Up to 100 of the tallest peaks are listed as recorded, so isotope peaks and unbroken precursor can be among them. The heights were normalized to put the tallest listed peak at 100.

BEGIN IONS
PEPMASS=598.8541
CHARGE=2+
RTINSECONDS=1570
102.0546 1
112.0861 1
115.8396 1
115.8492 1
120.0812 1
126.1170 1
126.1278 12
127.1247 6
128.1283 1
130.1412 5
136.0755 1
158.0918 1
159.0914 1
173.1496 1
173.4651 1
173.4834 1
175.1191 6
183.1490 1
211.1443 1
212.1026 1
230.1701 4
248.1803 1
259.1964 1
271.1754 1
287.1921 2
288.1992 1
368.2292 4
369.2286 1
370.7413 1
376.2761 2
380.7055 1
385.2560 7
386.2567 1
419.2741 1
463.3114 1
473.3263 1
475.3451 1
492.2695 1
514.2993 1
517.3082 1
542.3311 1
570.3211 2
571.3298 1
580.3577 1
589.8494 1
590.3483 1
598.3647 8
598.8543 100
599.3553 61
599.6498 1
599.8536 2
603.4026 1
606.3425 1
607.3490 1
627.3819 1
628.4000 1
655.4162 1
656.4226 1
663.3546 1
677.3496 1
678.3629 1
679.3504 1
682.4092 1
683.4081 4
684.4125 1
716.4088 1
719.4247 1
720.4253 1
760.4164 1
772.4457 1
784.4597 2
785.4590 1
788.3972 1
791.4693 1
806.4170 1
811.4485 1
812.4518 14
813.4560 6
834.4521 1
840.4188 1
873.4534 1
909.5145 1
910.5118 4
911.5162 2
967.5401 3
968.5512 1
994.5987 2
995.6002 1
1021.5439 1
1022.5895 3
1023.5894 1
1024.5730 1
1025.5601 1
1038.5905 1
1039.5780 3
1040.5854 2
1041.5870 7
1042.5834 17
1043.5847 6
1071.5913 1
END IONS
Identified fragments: y1 = 175.12 | y3 = 385.26 | y4 = 514.30 | y5 = 627.38 | y7 = 910.51 | b1 = 287.19 | b3 = 570.32 | b4 = 683.41 | b5 = 812.45 | b7 = 1022.59 | y1-NH3 = 158.09 | y2-NH3 = 271.18 | y3-NH3 = 368.23 | a1 = 259.20 | a3 = 542.33 | a4 = 655.42 | a5 = 784.46 | a7 = 994.60 | parent-H2O++ = 589.85 | parent++ = 598.85 | internal PL-CO = 183.15 | internal PL = 211.14 | Imm-E = 102.05 | Imm-R-NH3 = 112.09 | Imm-W = 159.09 | intact tag = 230.17 | reporter = 126.12 | reporter = 126.13 | reporter = 127.12 | reporter = 128.13 | reporter = 130.14 | y3-NH3 isotope = 369.23 | y3 isotope = 386.26 | b3 isotope = 571.33 | parent-H2O++ isotope = 590.35 | parent++ isotope = 599.36 | parent++ 2nd isotope = 599.85 | a4 isotope = 656.42 | b4 isotope = 684.41 | a5 isotope = 785.46 | b5 isotope = 813.46 | y7 isotope = 911.52 | a7 isotope = 995.60 | b7 isotope = 1023.59
Best candidate: [+229.1629]-GPWLEPLR
Probability correct: 99%
Other contenders: none
Molecular formula: C54[13C]4H90N13[15N]O13
Error: +1.7 ppm
Intensity explained: 78%
Bond coverage: 5 of 7
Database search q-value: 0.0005
Source protein: Photosystem II CP43 reaction center protein (psbC, P10898)
Precursor neutral mass: 1195.694 Da
Order not fixed by the main ion series: P2-W3, P6-L7

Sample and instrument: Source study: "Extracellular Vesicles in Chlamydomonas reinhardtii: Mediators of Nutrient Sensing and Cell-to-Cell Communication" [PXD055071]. Taxon: Chlamydomonas reinhardtii. Sample conditions: material: extracellular vesicles from culture medium. The enzyme used for digestion was trypsin. Fragment spectra were generated by HCD and measured on Orbitrap Fusion.